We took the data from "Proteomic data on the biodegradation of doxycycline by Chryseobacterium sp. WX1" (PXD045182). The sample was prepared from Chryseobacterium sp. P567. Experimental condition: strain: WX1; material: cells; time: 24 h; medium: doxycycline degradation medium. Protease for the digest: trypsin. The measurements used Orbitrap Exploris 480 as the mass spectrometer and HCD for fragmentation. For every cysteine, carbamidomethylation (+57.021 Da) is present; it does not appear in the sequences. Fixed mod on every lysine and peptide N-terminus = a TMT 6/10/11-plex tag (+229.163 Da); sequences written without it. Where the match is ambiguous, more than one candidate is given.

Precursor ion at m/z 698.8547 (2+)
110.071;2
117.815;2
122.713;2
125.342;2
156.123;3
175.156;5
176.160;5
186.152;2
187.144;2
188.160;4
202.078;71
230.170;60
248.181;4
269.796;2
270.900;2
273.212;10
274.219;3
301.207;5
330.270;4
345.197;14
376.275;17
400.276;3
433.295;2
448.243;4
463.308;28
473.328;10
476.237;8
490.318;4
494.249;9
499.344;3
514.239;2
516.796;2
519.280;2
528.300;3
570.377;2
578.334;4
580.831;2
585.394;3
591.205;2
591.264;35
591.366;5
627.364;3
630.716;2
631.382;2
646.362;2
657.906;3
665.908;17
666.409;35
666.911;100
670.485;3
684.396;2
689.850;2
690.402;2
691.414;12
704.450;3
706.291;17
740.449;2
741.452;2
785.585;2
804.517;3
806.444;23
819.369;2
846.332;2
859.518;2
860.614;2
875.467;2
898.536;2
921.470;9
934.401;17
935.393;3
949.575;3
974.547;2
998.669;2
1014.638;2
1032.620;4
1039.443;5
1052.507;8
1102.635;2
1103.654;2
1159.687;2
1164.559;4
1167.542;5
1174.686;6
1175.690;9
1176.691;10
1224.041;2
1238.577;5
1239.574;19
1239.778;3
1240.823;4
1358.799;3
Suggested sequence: DMN[+0.9840]DLDSK (0.99)
Theoretical neutral mass: 1395.6957 Da; Error: -0.6 ppm; Matched intensity: 36%; Bond coverage: 7 of 7; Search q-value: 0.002; Neutral mass: 1395.695 Da
Assignments: whole tag at 230.170, b1 at 345.197, y1 at 376.275, a2 at 448.243, y2 at 463.308, b2 at 476.237, y3 at 578.334, b3 at 591.264, p-H2O 2+ at 689.850, y4 at 691.414, b4 at 706.291, y5 at 806.444, b5 at 819.369, y6 at 921.470, b6 at 934.401, y7 at 1052.507